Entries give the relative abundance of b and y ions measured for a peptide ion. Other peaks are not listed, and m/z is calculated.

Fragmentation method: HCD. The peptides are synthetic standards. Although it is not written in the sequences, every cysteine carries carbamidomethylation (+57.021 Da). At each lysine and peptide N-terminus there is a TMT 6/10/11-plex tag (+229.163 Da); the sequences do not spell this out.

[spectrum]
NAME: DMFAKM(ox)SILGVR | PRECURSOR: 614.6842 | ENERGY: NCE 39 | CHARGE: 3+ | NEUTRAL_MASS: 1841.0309
Ion m/z           RelativeIntensity ion
-----------------------------------------------------
175.12            9999              y1
274.19            300               y2
331.21            1300              y3
345.20            5497              b1
444.29            1000              y4
476.24            2199              b2
526.30            3701              b5++
557.38            2900              y5
599.82            500               b6++
623.31            1999              b3
643.34            1400              b7++
644.41            1500              y6
683.91            100               y10++
694.34            1400              b4
699.88            900               b8++
749.43            400               y11++
756.42            300               b9++
784.93            700               b10++
791.44            200               y7
834.47            400               b11++
1148.70           100               y8

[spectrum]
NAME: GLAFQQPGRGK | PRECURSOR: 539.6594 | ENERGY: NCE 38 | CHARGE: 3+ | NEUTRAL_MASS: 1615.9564
Ion m/z           RelativeIntensity ion
-----------------------------------------------------
287.19            2700              b1
295.20            200               y3++
323.71            200               y4++
372.24            3000              y5++
376.28            1300              y1
400.28            3200              b2
433.30            5800              y2
436.27            900               y6++
471.31            9999              b3
500.30            700               y7++
573.83            1600              y8++
592.84            1600              b9++
609.35            2900              y9++
618.38            6201              b4
621.35            200               b10++
646.42            200               y4
665.89            1400              y10++
743.47            1700              y5
746.44            4199              b5
871.53            400               y6
874.50            1999              b6
999.59            200               y7
1146.66           200               y8
1217.70           100               y9

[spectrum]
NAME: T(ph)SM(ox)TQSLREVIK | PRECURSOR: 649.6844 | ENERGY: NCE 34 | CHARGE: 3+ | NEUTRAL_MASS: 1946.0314
Ion m/z           RelativeIntensity ion
-----------------------------------------------------
245.18            200               y2++
376.28            5800              y1
411.18            3200              b1
437.29            700               y5++
489.36            4099              y2
493.83            1600              y6++
498.22            500               b2
537.35            1400              y7++
588.43            2400              y3
601.38            9999              y8++
615.79            400               b8++
645.25            200               b3
651.90            2500              y9++
680.31            200               b9++
717.47            2099              y4
725.42            300               y10++
729.85            200               b10++
768.93            1899              y11++
786.39            200               b11++

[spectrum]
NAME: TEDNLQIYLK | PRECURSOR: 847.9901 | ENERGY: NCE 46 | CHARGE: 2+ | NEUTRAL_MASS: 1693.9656
Ion m/z           RelativeIntensity ion
-----------------------------------------------------
331.22            2500              b1
376.28            3601              y1
460.26            2400              b2
489.36            1700              y2
575.29            9999              b3
652.42            1300              y3
689.33            7402              b4
765.51            300               y4
802.41            3000              b5
930.47            2600              b6
1043.56           200               b7

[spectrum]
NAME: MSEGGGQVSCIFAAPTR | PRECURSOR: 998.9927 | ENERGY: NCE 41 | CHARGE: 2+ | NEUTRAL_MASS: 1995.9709
Ion m/z           RelativeIntensity ion
-----------------------------------------------------
175.12            3200              y1
361.21            4099              b1
373.22            3200              y3
444.26            1999              y4
448.24            2800              b2
515.29            1700              y5
577.29            3300              b3
634.31            1600              b4
662.36            1899              y6
691.33            2400              b5
748.35            2400              b6
775.45            1300              y7
876.41            9999              b7
935.48            1000              y8
975.48            3300              b8
1022.51           2300              y9
1062.51           2300              b9
1121.58           1200              y10
1222.54           2600              b10
1249.64           800               y11
1306.66           900               y12
1335.62           1300              b11
1363.68           900               y13
1420.70           4499              y14
1482.69           600               b12
1549.74           1000              y15
1553.73           300               b13
1636.77           2099              y16

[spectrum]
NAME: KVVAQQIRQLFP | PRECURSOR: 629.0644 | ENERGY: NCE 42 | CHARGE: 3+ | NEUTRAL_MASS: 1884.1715
Ion m/z           RelativeIntensity ion
-----------------------------------------------------
116.07            9901              y1
263.14            2400              y2
294.22            5400              b1++
343.75            6401              b2++
393.29            6801              b3++
428.80            4499              b4++
492.83            6899              b5++
556.86            9999              b6++
587.43            2099              b1
613.41            3899              b7++
660.38            1000              y5
686.50            1400              b2
691.46            3999              b8++
755.49            2199              b9++
773.47            900               y6
785.56            900               b3
812.03            1999              b10++
901.53            1000              y7
984.66            800               b5
1029.58           1400              y8
1100.62           3000              y9
1199.69           1800              y10
1298.76           1000              y11

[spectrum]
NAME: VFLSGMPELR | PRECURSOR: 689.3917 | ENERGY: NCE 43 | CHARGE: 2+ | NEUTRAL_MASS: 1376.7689
Ion m/z           RelativeIntensity ion
-----------------------------------------------------
175.12            7299              y1
288.20            9999              y2
329.24            6899              b1
417.25            200               y3
476.31            5000              b2
514.30            1999              y4
589.39            2300              b3
645.34            500               y5
676.42            1999              b4
702.36            800               y6
733.44            5898              b5
789.39            1700              y7
864.49            2700              b6
902.48            1600              y8
961.54            100               b7
1049.54           2800              y9
1090.58           700               b8

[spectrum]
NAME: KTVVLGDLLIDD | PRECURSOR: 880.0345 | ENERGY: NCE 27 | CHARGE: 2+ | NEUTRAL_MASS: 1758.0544
Ion m/z           RelativeIntensity ion
-----------------------------------------------------
249.07            200               y2
362.16            400               y3
475.24            200               y4
528.86            200               b6++
586.38            3899              b7++
642.92            5898              b8++
699.46            9999              b9++
756.00            3798              b10++
787.54            200               b3
813.52            3200              b11++
886.61            400               b4
999.70            300               b5
1171.75           300               b7
1284.83           300               b8
1397.91           300               b9

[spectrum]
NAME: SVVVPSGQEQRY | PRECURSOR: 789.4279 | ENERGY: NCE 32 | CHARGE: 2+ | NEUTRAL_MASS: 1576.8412
Ion m/z           RelativeIntensity ion
-----------------------------------------------------
317.20            3200              b1
416.27            4399              b2
466.24            2900              y3
515.34            7699              b3
614.41            9999              b4
698.89            2199              b11++
798.49            700               b6
855.51            600               b7
964.45            8100              y8
983.57            500               b8
1063.52           2400              y9
1112.61           1300              b9
1162.59           2400              y10
1261.65           1200              y11

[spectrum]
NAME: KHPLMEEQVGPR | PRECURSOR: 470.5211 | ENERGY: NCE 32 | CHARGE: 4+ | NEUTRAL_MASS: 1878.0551
Ion m/z           RelativeIntensity ion
-----------------------------------------------------
165.10            200               y3++
175.12            1100              y1
214.63            200               y4++
242.17            400               b2+++
272.17            800               y2
274.52            500               b3+++
294.22            400               b1++
312.21            1500              b4+++
329.19            6699              y3
355.89            500               b5+++
362.75            9999              b2++
398.91            1400              b6+++
411.27            1100              b3++
428.26            4899              y4
441.92            1000              b7+++
467.82            6801              b4++
484.61            300               b8+++
533.34            3701              b5++
556.32            2099              y5
587.43            500               b1
597.86            4699              b6++
662.38            4699              b7++
685.36            1600              y6
724.49            500               b2
726.41            2300              b8++
814.41            1200              y7
945.45            1100              y8
1058.53           100               y9